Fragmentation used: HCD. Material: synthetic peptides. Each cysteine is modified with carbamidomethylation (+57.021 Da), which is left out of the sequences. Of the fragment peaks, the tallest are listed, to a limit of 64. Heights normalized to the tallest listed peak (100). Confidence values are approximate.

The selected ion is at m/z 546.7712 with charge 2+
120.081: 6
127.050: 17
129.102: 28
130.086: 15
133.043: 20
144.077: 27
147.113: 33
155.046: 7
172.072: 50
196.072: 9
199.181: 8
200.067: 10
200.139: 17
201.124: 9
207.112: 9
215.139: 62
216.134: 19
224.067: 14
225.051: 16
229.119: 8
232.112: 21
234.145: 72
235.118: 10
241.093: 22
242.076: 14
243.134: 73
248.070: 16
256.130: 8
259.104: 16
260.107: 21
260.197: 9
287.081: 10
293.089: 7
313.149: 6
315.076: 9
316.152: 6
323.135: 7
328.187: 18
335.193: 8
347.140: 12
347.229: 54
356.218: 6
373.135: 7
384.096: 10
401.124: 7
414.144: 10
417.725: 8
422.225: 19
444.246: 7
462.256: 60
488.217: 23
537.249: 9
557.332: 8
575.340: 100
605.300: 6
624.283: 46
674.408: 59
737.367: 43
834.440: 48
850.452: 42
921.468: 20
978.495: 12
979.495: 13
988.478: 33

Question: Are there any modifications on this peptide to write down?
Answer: None.

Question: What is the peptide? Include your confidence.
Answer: NGSCVLDLSK
Conf.: 99%
Alternatives: none found

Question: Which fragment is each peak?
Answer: 129.102 [y1-H2O]; 130.086 [y1-NH3]; 133.043 [Imm-C(cam)]; 144.077 [a2]; 147.113 [y1]; 155.046 [b2-NH3]; 172.072 [b2]; 201.124 [internal LS]; 216.134 [y2-H2O]; 229.119 [internal LD]; 232.112 [internal CV-CO]; 234.145 [y2]; 241.093 [b3-H2O]; 242.076 [b3-NH3]; 248.070 [internal SC]; 259.104 [b3]; 260.107 [internal CV]; 316.152 [internal DLS]; 328.187 [internal VLD]; 347.140 [internal SCV]; 347.229 [y3]; 401.124 [b4-H2O]; 417.725 [y7++]; 444.246 [y4-H2O]; 462.256 [y4]; 488.217 [internal CVLD]; 557.332 [y5-H2O]; 575.340 [y5]; 674.408 [y6]; 834.440 [y7]; 921.468 [y8]; 978.495 [y9]; 979.495 [y9 M+1]

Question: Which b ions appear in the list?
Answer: b2 and b3.